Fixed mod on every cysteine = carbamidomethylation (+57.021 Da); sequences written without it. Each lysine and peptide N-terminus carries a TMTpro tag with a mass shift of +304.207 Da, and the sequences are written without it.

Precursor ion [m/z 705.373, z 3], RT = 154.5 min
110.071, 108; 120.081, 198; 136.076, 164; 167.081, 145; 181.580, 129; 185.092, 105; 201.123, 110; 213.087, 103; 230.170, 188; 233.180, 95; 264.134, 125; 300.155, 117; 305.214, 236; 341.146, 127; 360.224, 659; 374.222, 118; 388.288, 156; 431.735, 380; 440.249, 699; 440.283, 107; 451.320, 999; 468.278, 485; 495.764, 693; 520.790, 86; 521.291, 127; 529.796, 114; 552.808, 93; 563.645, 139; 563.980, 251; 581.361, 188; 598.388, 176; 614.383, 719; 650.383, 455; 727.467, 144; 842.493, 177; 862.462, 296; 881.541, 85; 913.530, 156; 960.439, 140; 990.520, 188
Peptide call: YIS(ph)PDQLADLYK (0.99)
Molecular formula: C82[13C]14H151N16[15N]4O30P; Share of listed intensity explained: 50%; Bonds covered: 8 of 11; From protein: Alpha-enolase (ENO1, P06733); Residues: 270-281; Taxon: Homo sapiens; Neutral mass: 2113.097 Da
Ion assignments: 136.08 = Imm-Y | 185.09 = internal PD-CO | 213.09 = internal PD | 300.16 = internal LAD | 305.21 = intact tag | 341.15 = internal PDQ | 440.28 = a1+ | 451.32 = y1+ | 468.28 = b1+ | 581.36 = b2+ | 614.38 = y2+ | 650.38 = b3-H3PO4+ | 727.47 = y3+ | 842.49 = y4+ | 862.46 = b5-H3PO4+ | 913.53 = y5+ | 960.44 = b5+ | 990.52 = b6-H3PO4+

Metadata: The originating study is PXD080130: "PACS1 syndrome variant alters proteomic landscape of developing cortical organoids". The sample analysed here came from Homo sapiens. The peptides result from digestion with trypsin. Which instrument and fragmentation? Orbitrap Fusion Lumos and HCD.